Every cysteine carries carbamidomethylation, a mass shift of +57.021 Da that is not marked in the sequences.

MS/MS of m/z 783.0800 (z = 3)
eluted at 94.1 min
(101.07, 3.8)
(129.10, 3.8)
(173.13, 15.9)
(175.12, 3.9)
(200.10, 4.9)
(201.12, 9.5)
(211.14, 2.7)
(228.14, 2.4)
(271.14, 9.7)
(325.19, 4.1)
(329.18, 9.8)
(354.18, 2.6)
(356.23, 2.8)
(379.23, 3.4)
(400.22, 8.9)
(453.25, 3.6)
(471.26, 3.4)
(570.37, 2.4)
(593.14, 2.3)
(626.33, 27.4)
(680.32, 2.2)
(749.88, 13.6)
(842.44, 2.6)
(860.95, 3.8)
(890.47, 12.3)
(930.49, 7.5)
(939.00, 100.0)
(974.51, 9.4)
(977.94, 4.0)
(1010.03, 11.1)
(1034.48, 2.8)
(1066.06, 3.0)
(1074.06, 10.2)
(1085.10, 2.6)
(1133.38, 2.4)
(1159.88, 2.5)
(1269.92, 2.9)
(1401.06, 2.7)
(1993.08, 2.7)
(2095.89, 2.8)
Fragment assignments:
- y1+ +R, 175.12
- y14++, 749.88
- y17++ +PAL, 890.47
- y18++ +P, 939.00
- y19++ +A, 974.51
- y20++ +A, 1010.03
- y21++ +Q, 1074.06
- b2+ +TV, 201.12
- b3+ +Q, 329.18
- b4+ +A, 400.22
- b5+ +A, 471.26
- y18-NH3++, 930.49
- b5-H2O+, 453.25
- a2+, 173.13
- int(QA), 200.10
- int(LP), 211.14
- int(VQ), 228.14
- int(QAA), 271.14
- int(GAPV), 325.19
- int(PPAL), 379.23
- imm Q, 101.07
ID: TVQAAPPALPGPPGAPVNMYSRR - good
Mods: none; Molecular formula: C104H167N31O29S; Monoisotopic mass: 2346.2267 Da; Error: -3.6 ppm; Explained intensity: 76%; Backbone bonds with an ion: 7 of 22; Measured neutral mass: 2346.218 Da; Stretches of unproven order: T1-V2, P7-L9, P10-R22

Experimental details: The sample was taken from Homo sapiens. Recorded for this sample: strain: K562; material: cytoplasmic fraction; extract: total protein; method: nanoLC-MS/MS Q Exactive Plus, data-dependent. Protein cleavage by trypsin. Ions fragmented via HCD.